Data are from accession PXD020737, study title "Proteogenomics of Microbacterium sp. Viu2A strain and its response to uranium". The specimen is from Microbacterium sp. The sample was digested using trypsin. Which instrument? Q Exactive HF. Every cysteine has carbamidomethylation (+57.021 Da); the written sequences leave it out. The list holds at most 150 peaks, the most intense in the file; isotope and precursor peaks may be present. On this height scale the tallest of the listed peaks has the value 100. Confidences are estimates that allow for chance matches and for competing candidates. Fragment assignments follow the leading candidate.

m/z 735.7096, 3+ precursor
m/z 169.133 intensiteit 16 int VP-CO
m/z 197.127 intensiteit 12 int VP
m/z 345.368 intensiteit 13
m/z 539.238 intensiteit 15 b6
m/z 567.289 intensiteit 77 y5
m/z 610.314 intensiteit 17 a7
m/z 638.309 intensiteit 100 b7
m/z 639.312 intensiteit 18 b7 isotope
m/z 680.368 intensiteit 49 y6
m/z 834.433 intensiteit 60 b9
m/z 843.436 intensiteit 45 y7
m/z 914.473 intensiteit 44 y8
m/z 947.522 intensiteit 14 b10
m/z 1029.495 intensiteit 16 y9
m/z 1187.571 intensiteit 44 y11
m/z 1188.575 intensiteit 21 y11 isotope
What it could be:
1. AMHAAGVPVLAGTDAYIGSFTR | 0.90
Modified residues: none | Formula: C98H153N27O29S | Calculated mass: 2204.1048 Da | Precursor mass error: +1.0 ppm | Share of listed intensity explained: 98% | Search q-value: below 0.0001 | Protein match: Amidohydrolase (DC432_14890, A0A2T7VZK8) | Measured neutral mass: 2204.107 Da